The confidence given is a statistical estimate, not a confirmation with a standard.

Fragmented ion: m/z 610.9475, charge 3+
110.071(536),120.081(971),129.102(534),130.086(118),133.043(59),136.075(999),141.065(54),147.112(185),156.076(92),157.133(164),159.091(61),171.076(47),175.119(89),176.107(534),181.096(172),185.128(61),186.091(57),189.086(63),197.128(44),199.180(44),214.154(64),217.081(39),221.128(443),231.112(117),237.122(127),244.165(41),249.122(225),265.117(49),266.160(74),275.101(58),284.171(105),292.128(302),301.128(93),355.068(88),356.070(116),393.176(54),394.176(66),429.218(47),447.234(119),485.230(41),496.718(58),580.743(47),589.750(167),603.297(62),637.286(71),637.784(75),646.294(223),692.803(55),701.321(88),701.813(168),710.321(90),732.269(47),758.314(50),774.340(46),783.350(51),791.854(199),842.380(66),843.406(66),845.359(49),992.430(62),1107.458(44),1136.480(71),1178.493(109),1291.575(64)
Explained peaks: 147.112 y(1) +K | 284.171 y(2) +H | 447.234 y(3) +Y | 992.430 y(7) | 496.718 y(7)^2 | 1107.458 y(8) +D | 1178.493 y(9) +A | 589.750 y(9)^2 | 1291.575 y(10) +I | 646.294 y(10)^2 | 710.321 y(11)^2 +Q | 791.854 y(12)^2 +Y | 842.380 y(13)^2 +T | 249.122 b(2) +FT | 692.803 b(11)^2 | 774.340 b(12)^2 +Y | 129.102 y(1)-H2O | 130.086 y(1)-NH3 | 266.160 y(2)-H2O | 580.743 y(9)-H2O^2 | 637.286 y(10)-H2O^2 | 637.784 y(10)-NH3^2 | 701.321 y(11)-H2O^2 | 701.813 y(11)-NH3^2 | 783.350 y(12)-NH3^2 | 231.112 b(2)-H2O | 394.176 b(3)-H2O | 221.128 a(2) | 157.133 int IA-CO | 185.128 int IA | 237.122 int TY-CO | 265.117 int TY | 292.128 int YQ | 301.128 int YH | 393.176 int TYQ | 110.071 Imm-H | 120.081 Imm-F | 133.043 Imm-C(cam) | 136.075 Imm-Y
Best candidate: FTYQIADC[Carbamidomethyl]NRDYHK
Assignment confidence: 99%
Modifications: carbamidomethylation on C8
Molecular formula: C80H115N23O25S
Calculated monoisotopic mass: 1829.8155 Da
Mass error: +2.8 ppm
Source protein: Cubilin (CUBN, O60494)
Position in protein: 3388-3401
Organism: Homo sapiens
Precursor neutral mass: 1829.821 Da

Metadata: The sample was obtained from Homo sapiens. Experimental condition: material: urine; clinical group: healthy; extract: protein fraction (ultrafiltration retentate, digested); fraction: fraction 7-9; method: LC-MS/MS, Q Exactive. These are HCD spectra.